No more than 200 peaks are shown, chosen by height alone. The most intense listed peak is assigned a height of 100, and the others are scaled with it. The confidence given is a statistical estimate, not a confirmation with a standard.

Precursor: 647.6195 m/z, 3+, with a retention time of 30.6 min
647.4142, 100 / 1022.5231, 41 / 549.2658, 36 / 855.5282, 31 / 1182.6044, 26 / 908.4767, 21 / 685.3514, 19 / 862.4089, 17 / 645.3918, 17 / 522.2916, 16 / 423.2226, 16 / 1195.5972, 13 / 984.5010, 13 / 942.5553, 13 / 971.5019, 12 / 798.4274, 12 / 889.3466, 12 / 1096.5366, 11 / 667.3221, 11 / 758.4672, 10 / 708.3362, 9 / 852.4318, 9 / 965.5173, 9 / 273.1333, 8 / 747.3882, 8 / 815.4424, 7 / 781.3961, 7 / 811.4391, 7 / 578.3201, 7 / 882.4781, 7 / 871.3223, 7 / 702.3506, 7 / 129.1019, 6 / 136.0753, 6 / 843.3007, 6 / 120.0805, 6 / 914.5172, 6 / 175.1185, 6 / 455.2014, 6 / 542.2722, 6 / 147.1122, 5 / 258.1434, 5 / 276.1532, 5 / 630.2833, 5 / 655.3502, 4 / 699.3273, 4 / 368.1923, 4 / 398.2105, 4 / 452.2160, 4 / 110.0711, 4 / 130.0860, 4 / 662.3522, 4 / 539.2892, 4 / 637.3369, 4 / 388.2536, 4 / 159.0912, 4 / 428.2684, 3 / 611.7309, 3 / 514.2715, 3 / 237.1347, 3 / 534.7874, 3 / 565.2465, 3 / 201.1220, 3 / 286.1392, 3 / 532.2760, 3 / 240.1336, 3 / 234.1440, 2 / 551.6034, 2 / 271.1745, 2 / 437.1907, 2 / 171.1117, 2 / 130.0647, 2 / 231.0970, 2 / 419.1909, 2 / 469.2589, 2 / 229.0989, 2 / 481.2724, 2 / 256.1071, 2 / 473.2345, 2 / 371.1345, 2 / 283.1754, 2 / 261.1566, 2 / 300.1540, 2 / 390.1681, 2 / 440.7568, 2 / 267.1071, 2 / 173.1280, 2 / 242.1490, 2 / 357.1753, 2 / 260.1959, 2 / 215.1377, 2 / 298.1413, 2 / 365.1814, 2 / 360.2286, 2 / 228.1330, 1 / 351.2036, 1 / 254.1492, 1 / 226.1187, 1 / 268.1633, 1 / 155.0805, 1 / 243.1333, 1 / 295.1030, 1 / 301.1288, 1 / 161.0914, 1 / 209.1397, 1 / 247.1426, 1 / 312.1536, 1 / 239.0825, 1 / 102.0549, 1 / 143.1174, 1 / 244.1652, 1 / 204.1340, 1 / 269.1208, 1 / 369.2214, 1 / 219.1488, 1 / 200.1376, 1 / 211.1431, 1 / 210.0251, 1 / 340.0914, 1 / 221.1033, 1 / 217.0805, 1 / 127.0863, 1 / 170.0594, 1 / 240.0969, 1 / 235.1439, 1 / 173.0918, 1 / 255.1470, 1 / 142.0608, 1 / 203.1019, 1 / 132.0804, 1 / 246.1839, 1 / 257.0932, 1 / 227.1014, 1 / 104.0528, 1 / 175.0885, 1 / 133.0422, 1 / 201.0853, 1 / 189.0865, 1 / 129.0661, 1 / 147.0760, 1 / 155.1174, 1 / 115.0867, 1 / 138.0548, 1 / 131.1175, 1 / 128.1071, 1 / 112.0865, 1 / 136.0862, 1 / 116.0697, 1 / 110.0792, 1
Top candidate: NWDEHM(ox)QGELYVFEK
P(correct): 0.99
Modified residues: oxidation on M6
Chemical formula: C87H121N21O28S
Mass error: -2.3 ppm
Explained intensity: 20%
Bonds covered: 8 of 14
Observed mass: 1939.837 Da
Fragment annotation: 685.35 -> y5 | 522.29 -> y4 | 423.22 -> y3 | 1195.60 -> y10-CH4SO | 984.50 -> y8 | 798.43 -> y6 | 889.35 -> b14-NH3^2+ | 273.13 -> a2 | 129.10 -> y1-H2O | 136.08 -> Y immonium | 120.08 -> F immonium | 147.11 -> y1 | 258.14 -> y2-H2O | 276.15 -> y2 | 110.07 -> H immonium | 130.09 -> y1-NH3 | 159.09 -> W immonium | 300.15 -> GEL internal | 301.13 -> b2 | 102.05 -> E immonium | 104.05 -> M immonium

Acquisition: The sample originates from Polytomella sp. SAG 198.80. The sample: strain: SAG 198.80; material: cells; medium: HBP medium with butyrate (1 gC/L); time: exponential growth phase. For digestion, trypsin was used. Instrument used: Q Exactive HF.